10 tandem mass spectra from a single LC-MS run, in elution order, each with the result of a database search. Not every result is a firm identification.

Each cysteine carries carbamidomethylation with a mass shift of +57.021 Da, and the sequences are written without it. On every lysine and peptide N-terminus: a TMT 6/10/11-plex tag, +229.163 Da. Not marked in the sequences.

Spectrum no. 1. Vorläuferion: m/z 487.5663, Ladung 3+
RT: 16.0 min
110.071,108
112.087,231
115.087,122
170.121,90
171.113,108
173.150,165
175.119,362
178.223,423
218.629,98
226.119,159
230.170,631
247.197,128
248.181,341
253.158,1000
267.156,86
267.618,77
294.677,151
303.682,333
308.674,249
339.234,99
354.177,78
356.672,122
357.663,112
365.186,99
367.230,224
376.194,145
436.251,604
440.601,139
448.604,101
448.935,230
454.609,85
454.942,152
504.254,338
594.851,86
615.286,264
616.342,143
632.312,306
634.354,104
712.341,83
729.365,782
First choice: HS(+79.97)PTPQQSNR
Posterior probability: 0.99
PTMs: phosphorylation on S2
Theoretical neutral mass: 1459.6772 Da
Protein: Serine/arginine repetitive matrix protein 1 (Srrm1, Q52KI8)
Protein positions: 411-420
Annotation: [(175.119, "y1"), (376.194, "y3"), (504.254, "y4"), (632.312, "y5"), (729.365, "y6"), (365.186, "y6++"), (367.230, "b1"), (267.618, "b2++"), (615.286, "y5-NH3"), (712.341, "y6-NH3"), (356.672, "y6-NH3++"), (436.251, "b2-H3PO4"), (218.629, "b2-H3PO4++"), (267.156, "b3-H3PO4++"), (634.354, "b4-H3PO4"), (357.663, "b4-H2O++"), (339.234, "a1"), (226.119, "int PQ"), (354.177, "int PQQ"), (110.071, "imm(H)"), (112.087, "imm(R-NH3)"), (230.170, "cleaved tag")]

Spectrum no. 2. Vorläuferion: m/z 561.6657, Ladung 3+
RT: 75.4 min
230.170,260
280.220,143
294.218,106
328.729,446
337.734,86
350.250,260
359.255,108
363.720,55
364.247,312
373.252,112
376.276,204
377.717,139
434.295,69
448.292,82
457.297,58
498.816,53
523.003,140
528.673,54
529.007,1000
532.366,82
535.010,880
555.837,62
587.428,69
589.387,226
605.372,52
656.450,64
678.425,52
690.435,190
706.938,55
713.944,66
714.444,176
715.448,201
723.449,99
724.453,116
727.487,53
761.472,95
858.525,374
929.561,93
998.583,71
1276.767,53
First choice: KS(+79.97)APATGGVK
Posterior probability: 0.99
PTMs: phosphorylation on S2
Theoretical neutral mass: 1681.9737 Da
Annotation: [(376.276, "y1"), (532.366, "y3"), (589.387, "y4"), (690.435, "y5"), (761.472, "y6"), (858.525, "y7"), (929.561, "y8"), (587.428, "b1"), (294.218, "b1++"), (377.717, "b2++"), (998.583, "y9-H3PO4"), (656.450, "b2-H3PO4"), (328.729, "b2-H3PO4++"), (727.487, "b3-H3PO4"), (364.247, "b3-H3PO4++"), (448.292, "b5-H3PO4++"), (498.816, "b6-H3PO4++"), (555.837, "b8-H3PO4++"), (605.372, "b9-H3PO4++"), (529.007, "p-H3PO4+++"), (230.170, "cleaved tag")]

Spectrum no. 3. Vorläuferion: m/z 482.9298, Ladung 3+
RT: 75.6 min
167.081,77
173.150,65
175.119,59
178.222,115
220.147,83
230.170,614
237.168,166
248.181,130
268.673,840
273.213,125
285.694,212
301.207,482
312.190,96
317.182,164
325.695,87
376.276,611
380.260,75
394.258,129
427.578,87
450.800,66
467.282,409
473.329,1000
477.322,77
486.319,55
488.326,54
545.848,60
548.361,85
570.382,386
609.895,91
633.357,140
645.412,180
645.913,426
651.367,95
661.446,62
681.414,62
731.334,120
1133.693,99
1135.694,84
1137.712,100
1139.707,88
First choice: APS(+79.97)PSQPPK
Posterior probability: 0.99
PTMs: phosphorylation on S3
Theoretical neutral mass: 1445.7685 Da
Protein: Sister chromatid cohesion protein PDS5 homolog B (Pds5b, Q4VA53)
Protein positions: 1379-1387
Annotation: [(376.276, "y1"), (473.329, "y2"), (237.168, "y2++"), (570.382, "y3"), (285.694, "y3++"), (301.207, "b1"), (681.414, "y4-NH3"), (467.282, "b3-H3PO4"), (651.367, "b5-H3PO4"), (731.334, "b5-H2O"), (273.213, "a1"), (230.170, "cleaved tag")]

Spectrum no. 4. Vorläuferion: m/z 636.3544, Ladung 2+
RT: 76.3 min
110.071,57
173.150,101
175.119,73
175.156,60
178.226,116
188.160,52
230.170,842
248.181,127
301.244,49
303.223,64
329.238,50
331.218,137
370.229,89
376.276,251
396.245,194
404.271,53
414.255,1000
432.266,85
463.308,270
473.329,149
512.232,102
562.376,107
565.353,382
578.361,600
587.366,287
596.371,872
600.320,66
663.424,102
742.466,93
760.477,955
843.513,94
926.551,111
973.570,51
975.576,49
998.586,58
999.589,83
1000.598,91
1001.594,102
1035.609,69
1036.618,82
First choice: TT(+79.97)PTVSK
Posterior probability: 0.99
PTMs: phosphorylation on T2
Theoretical neutral mass: 1270.6940 Da
Protein: Microtubule-associated protein 4 (Map4, P27546)
Protein positions: 776-782
Annotation: [(376.276, "y1"), (463.308, "y2"), (562.376, "y3"), (663.424, "y4"), (760.477, "y5"), (331.218, "b1"), (512.232, "b2"), (742.466, "y5-H2O"), (843.513, "y6-H3PO4"), (414.255, "b2-H3PO4"), (303.223, "a1"), (587.366, "p-H3PO4++"), (230.170, "cleaved tag")]

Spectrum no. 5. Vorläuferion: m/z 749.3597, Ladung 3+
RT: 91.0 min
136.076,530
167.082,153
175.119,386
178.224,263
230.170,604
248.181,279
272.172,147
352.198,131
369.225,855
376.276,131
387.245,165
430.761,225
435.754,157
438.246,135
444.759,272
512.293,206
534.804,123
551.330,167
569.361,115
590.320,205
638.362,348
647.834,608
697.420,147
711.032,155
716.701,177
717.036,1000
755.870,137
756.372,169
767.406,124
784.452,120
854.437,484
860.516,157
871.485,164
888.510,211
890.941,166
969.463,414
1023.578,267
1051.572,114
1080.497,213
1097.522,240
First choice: RLSQSSYQDSESLS(+79.97)PPR
Posterior probability: 0.99
PTMs: phosphorylation on S14
Theoretical neutral mass: 2245.0579 Da
Protein: Lamina-associated polypeptide 2, isoforms alpha/zeta (Tmpo, Q61033)
Protein positions: 409-425
Annotation: [(175.119, "y1"), (272.172, "y2"), (369.225, "y3"), (888.510, "b6"), (444.759, "b6++"), (1051.572, "b7"), (590.320, "b8++"), (647.834, "b9++"), (755.870, "b11++"), (352.198, "y3-NH3"), (438.246, "y4-H3PO4"), (551.330, "y5-H3PO4"), (638.362, "y6-H3PO4"), (767.406, "y7-H3PO4"), (854.437, "y8-H3PO4"), (969.463, "y9-H3PO4"), (1097.522, "y10-H3PO4"), (569.361, "b3-NH3"), (697.420, "b4-NH3"), (784.452, "b5-NH3"), (871.485, "b6-NH3"), (435.754, "b6-H2O++"), (860.516, "a6"), (1023.578, "a7"), (716.701, "p-H3PO4+++"), (136.076, "imm(Y)"), (230.170, "cleaved tag"), (756.372, "b11++ 13C")]

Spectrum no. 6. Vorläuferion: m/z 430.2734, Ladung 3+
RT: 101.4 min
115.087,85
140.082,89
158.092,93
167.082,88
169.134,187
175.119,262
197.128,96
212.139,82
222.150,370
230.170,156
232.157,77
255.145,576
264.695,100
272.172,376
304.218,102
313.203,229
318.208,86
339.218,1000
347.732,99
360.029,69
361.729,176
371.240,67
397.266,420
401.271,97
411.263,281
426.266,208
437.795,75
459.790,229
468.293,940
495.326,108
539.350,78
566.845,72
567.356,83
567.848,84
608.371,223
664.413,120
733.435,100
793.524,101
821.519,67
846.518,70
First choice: HTVLIIAHR
Posterior probability: 0.85
PTMs: only the fixed ones
Theoretical neutral mass: 1287.7978 Da
Protein: ABC-type oligopeptide transporter ABCB9 (Abcb9, Q9JJ59)
Protein positions: 688-696
Annotation: [(175.119, "y1"), (411.263, "y7++"), (567.356, "b3"), (793.524, "b5"), (397.266, "b5++"), (158.092, "y1-NH3"), (539.350, "a3")]

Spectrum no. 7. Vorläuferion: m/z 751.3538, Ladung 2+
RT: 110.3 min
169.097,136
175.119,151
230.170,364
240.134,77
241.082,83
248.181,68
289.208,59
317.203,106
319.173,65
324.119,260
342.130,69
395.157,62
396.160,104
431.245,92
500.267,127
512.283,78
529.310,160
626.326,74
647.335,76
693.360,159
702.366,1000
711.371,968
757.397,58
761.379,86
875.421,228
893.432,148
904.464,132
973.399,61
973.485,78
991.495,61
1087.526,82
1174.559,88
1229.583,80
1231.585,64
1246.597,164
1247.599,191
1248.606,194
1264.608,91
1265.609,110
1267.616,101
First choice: SNS(+79.97)FNNPLGSR
Posterior probability: 0.99
PTMs: phosphorylation on S3
Theoretical neutral mass: 1500.6925 Da
Protein: Serine/threonine-protein kinase LATS1 (Lats1, Q8BYR2)
Protein positions: 461-471
Annotation: [(175.119, "y1"), (319.173, "y3"), (529.310, "y5"), (757.397, "y7"), (904.464, "y8"), (317.203, "b1"), (431.245, "b2"), (973.399, "b6"), (512.283, "y5-NH3"), (626.326, "y6-NH3"), (973.485, "y9-H3PO4"), (1087.526, "y10-H3PO4"), (500.267, "b3-H3PO4"), (647.335, "b4-H3PO4"), (761.379, "b5-H3PO4"), (875.421, "b6-H3PO4"), (289.208, "a1"), (702.366, "p-H3PO4++"), (230.170, "cleaved tag")]

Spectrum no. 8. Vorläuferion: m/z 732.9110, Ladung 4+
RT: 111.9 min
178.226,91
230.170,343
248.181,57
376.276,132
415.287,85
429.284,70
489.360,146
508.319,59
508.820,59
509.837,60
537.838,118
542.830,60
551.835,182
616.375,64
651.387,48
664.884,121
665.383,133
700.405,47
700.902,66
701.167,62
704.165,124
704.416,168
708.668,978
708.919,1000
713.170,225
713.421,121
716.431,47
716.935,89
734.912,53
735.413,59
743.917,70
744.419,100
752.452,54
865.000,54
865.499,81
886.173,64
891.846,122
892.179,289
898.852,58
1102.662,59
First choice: GKGGVTGSPEASISGS(+79.97)KGDLK
Posterior probability: 0.55
Lower-ranked matches: GKGGVTGSPEASIS(+79.97)GSKGDLK, 0.40
Too few site-determining ions to place the modification firmly.
Protein: AHNAK nucleoprotein (Ahnak, E9Q616)
Protein positions: 5497-5517
Annotation under the best match: [(376.276, "y1"), (489.360, "y2"), (509.837, "y5++"), (429.284, "b5++"), (508.319, "b7++"), (1102.662, "b8"), (551.835, "b8++"), (664.884, "b10++"), (700.405, "b11++"), (743.917, "b12++"), (616.375, "y8-H3PO4++"), (716.431, "y10-H3PO4++"), (865.000, "y13-H3PO4++"), (542.830, "b8-H2O++"), (734.912, "b12-H2O++"), (230.170, "cleaved tag"), (508.820, "b7++ 13C"), (665.383, "b10++ 13C"), (700.902, "b11++ 13C"), (735.413, "b12-H2O++ 13C"), (744.419, "b12++ 13C"), (865.499, "y13-H3PO4++ 13C")]

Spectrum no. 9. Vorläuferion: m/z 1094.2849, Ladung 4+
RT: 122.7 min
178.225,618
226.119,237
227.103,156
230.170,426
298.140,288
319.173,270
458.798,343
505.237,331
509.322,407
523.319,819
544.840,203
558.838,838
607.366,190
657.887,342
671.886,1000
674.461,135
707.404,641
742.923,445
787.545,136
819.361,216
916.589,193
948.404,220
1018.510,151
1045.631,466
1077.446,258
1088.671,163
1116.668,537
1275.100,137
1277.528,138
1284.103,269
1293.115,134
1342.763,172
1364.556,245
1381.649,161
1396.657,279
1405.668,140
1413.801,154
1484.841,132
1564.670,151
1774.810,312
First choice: SKIEEAPEAAPQPSQARPSS(+79.97)PISLSAEEENAEGEGSR
Posterior probability: 0.70
Lower-ranked matches: SKIEEAPEAAPQPS(+79.97)QARPSSPISLSAEEENAEGEGSR, 0.15; SKIEEAPEAAPQPSQARPS(+79.97)SPISLSAEEENAEGEGSR, 0.10
Too few site-determining ions to place the modification firmly.
Protein: SWI/SNF-related matrix-associated actin-dependent regulator of chromatin subfamily A containing DEAD/H box 1 (Smarcad1, Q04692)
Protein positions: 15-51
Annotation under the best match: [(319.173, "y3"), (505.237, "y5"), (819.361, "y8"), (948.404, "y9"), (1077.446, "y10"), (1277.528, "y12"), (1364.556, "y13"), (1564.670, "y15"), (1774.810, "y17"), (674.461, "b2"), (787.545, "b3"), (916.589, "b4"), (458.798, "b4++"), (1045.631, "b5"), (523.319, "b5++"), (1116.668, "b6"), (558.838, "b6++"), (607.366, "b7++"), (1342.763, "b8"), (671.886, "b8++"), (1413.801, "b9"), (707.404, "b9++"), (1484.841, "b10"), (742.923, "b10++"), (1284.103, "y25-H3PO4++"), (1396.657, "y27-H3PO4++"), (1088.671, "a6"), (226.119, "int PQ"), (227.103, "int PE"), (298.140, "int EAP"), (230.170, "cleaved tag")]

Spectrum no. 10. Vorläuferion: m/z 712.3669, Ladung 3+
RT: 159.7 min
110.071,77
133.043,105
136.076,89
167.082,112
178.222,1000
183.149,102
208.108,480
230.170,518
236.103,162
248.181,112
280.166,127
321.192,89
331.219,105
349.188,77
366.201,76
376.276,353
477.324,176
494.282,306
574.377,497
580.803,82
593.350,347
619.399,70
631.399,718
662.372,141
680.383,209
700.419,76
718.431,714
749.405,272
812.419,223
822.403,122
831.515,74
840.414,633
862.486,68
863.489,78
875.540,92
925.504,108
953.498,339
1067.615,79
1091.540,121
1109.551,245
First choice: TYVSCLSS(+79.97)PLSGPTK
Posterior probability: 0.70
Lower-ranked matches: TYVSCLS(+79.97)SPLSGPTK, 0.30
Too few site-determining ions to place the modification firmly.
Protein: A-kinase anchor protein 1, mitochondrial (Akap1, O08715)
Protein positions: 388-402
Annotation under the best match: [(376.276, "y1"), (477.324, "y2"), (574.377, "y3"), (631.399, "y4"), (718.431, "y5"), (831.515, "y6"), (331.219, "b1"), (494.282, "b2"), (593.350, "b3"), (680.383, "b4"), (840.414, "b5"), (953.498, "b6"), (700.419, "y5-H2O"), (662.372, "b4-H2O"), (822.403, "b5-H2O"), (1109.551, "b8-H3PO4"), (812.419, "a5"), (925.504, "a6"), (133.043, "imm(C(cam))"), (136.076, "imm(Y)"), (230.170, "cleaved tag")]

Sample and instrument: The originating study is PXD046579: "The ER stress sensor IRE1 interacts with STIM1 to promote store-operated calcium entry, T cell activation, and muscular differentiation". Origin (species): Mus musculus. Sample conditions: strain: mouse embryonic fibroblasts; material: cells; medium: 25 mM glucose medium; extract: Fe-NTA phosphopeptide enrichment; mixed genotypes: IRE1 knockout and IRE1 knockout with IRE1-HA re-expression. The proteins had been digested by trypsin. Fragment spectra were generated by HCD and measured on Orbitrap Fusion Lumos.